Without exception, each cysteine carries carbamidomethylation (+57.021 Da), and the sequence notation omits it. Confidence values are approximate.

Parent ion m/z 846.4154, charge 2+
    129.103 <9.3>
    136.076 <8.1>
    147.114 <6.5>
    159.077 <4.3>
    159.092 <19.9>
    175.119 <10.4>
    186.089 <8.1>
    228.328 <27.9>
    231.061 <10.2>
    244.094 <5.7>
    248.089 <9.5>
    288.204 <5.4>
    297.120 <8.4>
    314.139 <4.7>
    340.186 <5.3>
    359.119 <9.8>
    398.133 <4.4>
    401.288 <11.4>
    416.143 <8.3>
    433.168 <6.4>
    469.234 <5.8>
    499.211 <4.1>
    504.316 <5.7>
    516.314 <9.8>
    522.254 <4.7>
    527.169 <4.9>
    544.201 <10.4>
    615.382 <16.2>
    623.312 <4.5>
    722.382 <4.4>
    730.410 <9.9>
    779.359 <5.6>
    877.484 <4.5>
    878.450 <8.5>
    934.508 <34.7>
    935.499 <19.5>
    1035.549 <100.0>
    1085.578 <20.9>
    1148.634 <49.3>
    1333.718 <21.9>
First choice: DDQGQITGFDVDILR, very high
Mods: none
Monoisotopic mass: 1690.8162 Da
Explained intensity: 65%
Species: Kingella kingae
Stretches of unproven order: none
Fragment assignments: 1035.549 is y9, 1148.634 is y10, 934.508 is y8, 1333.718 is y12, 615.382 is y5, 401.288 is y3, 544.201 is b5, 175.119 is y1, 231.061 is b2, 730.410 is y6, 516.314 is y4, 359.119 is b3, 416.143 is b4, 186.089 is QG internal, 244.094 is DQ internal, 288.204 is y2, 527.169 is b5-17, 877.484 is y7, 722.382 is y13-18^2, 398.133 is b4-18, 159.077 is TG internal

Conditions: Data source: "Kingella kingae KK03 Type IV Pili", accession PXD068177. The analysed material came from Kingella kingae PYKK081. Conditions of this sample: strain: KK03; genotype: wild type; material: purified type IV pili; medium: chocolate agar. Peptides were produced with trypsin as the protease. Acquisition was done on Orbitrap Exploris 480.